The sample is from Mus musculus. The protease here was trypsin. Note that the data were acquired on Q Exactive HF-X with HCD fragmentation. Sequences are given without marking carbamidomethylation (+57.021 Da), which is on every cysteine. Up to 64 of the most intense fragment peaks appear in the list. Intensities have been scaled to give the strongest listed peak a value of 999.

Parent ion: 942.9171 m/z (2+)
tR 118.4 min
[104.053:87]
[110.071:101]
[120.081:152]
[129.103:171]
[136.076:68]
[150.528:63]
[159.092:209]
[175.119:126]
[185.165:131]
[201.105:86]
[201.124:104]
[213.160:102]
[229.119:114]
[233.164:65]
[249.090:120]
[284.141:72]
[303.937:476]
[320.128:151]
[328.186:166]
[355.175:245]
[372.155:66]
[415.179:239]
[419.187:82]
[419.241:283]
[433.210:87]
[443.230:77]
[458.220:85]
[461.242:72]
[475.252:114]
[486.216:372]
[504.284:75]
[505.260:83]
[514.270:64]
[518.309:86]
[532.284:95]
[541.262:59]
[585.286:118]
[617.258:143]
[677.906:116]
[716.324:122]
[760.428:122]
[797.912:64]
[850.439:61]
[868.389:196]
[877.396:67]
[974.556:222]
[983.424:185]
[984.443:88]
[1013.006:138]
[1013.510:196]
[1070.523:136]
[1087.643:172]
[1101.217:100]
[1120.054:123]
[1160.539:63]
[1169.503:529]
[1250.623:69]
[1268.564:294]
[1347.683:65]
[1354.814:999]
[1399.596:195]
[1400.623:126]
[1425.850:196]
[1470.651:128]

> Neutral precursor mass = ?
With 1.00728 as the proton mass, (m/z − 1.00728) × 2 = 1883.820 Da.

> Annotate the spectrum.
y1 +R	175.12
y4 +AVC	505.26
y7 +FSE	868.39
y8 +D	983.42
y9 +W	1169.50
y10 +V	1268.56
y11 +M	1399.60
y12 +A	1470.65
y14^2 +PW	877.40
b3 +MPW	415.18
b4 +A	486.22
b5 +M	617.26
b6 +V	716.32
a2	201.11
a4	458.22
PWA internal	355.18
PWAMV internal	585.29
M immonium	104.05
F immonium	120.08
W immonium	159.09

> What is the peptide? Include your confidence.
{"MPWAMVWDFSEAVCR": "99%"}
Probably co-isolated: VLTM[Oxidation]APGLITLEIVPFR (2+), giving b2 213.16, y3 419.24, b4 461.24, y4 518.31, y9 1087.64, y12 1354.81, y13 1425.85